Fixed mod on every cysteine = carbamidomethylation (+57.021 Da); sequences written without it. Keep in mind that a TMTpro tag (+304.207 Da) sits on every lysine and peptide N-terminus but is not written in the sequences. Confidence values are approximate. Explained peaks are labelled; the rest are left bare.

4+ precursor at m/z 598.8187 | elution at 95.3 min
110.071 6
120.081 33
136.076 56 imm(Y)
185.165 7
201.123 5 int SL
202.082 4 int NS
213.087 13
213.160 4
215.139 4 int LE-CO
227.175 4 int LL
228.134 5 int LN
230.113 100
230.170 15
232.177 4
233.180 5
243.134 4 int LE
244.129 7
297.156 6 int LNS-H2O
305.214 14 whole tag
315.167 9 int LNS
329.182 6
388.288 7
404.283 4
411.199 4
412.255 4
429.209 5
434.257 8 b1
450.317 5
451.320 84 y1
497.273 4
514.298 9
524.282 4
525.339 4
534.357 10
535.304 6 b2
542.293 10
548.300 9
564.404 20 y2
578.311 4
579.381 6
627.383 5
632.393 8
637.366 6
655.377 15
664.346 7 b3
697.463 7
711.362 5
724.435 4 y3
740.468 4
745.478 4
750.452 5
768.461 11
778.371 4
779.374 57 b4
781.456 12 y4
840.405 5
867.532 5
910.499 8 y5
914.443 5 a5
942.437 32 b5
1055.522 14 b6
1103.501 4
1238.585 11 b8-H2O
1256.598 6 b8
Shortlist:
  ETEDYLNSLLEGCLK (confidence 0.99)
Mods: only the fixed ones | Molecular formula: C92[13C]14H172N20[15N]4O35S | Monoisotopic mass: 2391.2489 Da | Bond coverage: 12 of 14 | Species: Rattus norvegicus | Residues the ladder does not order: N7-S8

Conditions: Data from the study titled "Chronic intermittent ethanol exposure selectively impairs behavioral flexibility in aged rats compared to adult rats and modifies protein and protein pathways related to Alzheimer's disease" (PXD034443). The sample was sourced from Rattus norvegicus. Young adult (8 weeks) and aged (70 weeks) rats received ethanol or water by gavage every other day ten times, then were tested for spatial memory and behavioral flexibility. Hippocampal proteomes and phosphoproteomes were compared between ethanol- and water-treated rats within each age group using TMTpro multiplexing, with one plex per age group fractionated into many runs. Recorded for this sample: material: hippocampus; time: young adult (8 weeks old at start); tmt mix: ethanol gavage and water gavage rats; fraction: 24. Protease used: trypsin. Tandem mass spectra were obtained on Q Exactive HF.